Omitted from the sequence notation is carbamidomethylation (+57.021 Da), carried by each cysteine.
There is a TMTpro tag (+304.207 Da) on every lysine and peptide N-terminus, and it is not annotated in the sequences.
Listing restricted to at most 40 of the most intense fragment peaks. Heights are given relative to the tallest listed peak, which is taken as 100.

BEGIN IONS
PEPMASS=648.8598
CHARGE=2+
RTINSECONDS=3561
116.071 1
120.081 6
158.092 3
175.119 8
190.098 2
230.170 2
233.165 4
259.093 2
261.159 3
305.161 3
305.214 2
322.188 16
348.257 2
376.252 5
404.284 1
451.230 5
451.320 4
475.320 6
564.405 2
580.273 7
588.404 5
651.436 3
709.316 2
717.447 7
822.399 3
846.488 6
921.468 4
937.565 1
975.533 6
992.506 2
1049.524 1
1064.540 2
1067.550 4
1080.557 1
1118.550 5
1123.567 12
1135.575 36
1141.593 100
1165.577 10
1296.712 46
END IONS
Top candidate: AVLEEEFR [99%]
Elemental formula: C52[13C]7H94N12[15N]2O18
Calculated mass: 1295.7046 Da
Error: +0.3 ppm
Matched intensity: 41%
Cleavages seen: 7 of 7
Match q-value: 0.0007
Stretches of unproven order: none
Marked peaks: Imm-F (120.081) | y1-NH3 (158.092) | y1 (175.119) | y2-NH3 (305.161) | tag ion (305.214) | y2 (322.188) | a1 (348.257) | b1 (376.252) | y3 (451.230) | b2 (475.320) | y4 (580.273) | b3 (588.404) | y5 (709.316) | b4 (717.447) | y6 (822.399) | b5 (846.488) | y7 (921.468) | b6 (975.533) | precursor (1296.712)

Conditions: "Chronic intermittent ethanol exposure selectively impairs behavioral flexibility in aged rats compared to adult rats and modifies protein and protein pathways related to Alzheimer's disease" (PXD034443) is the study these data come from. This one is from Rattus norvegicus. The enzyme used for digestion was trypsin. These spectra were measured on Q Exactive HF.